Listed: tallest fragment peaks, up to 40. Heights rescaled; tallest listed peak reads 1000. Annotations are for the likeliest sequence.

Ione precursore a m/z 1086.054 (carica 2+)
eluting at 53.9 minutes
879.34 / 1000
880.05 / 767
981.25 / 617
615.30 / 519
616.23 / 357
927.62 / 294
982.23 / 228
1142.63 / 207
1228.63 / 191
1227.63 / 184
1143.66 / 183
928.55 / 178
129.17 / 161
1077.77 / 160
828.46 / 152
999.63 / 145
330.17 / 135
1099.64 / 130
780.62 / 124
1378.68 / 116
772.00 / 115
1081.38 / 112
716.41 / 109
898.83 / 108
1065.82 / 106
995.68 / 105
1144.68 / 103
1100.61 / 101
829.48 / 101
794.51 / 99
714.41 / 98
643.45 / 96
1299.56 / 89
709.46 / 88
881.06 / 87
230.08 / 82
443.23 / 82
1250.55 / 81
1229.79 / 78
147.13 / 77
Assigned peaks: b3+ = 330.17 | b4+ = 443.23 | y6+ or b6+ = 615.30 | y7+ = 714.41 | a7+ = 716.41 | y8+ = 828.46 | y8+ isotope = 829.48 | y9+ = 927.62 | y9+ isotope = 928.55 | y11+ = 1099.64 | y11+ isotope = 1100.61 | y12+ = 1227.63
Possible peptides:
- NSQLTAESIQTAVNVPAANSR: fairly confident
Modified residues: none; Monoisotopic mass: 2170.0978 Da; Intensity explained: 27%; Neutral mass: 2170.093 Da; Residues whose order the peaks leave open: N1-Q3, T5-I9, T11-A12, V15-R21

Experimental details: The origin of the sample is Mus musculus. Conditions of this sample: strain: TX1072 female embryonic stem cell line or derived clone; material: embryonic stem cell nuclear extract; extract: anti-FLAG immunoprecipitation, on-bead digest. Digestion of the proteins employed trypsin. Acquired on Orbitrap Fusion with HCD. MS2 resolution: low (0.5 m/z tolerance).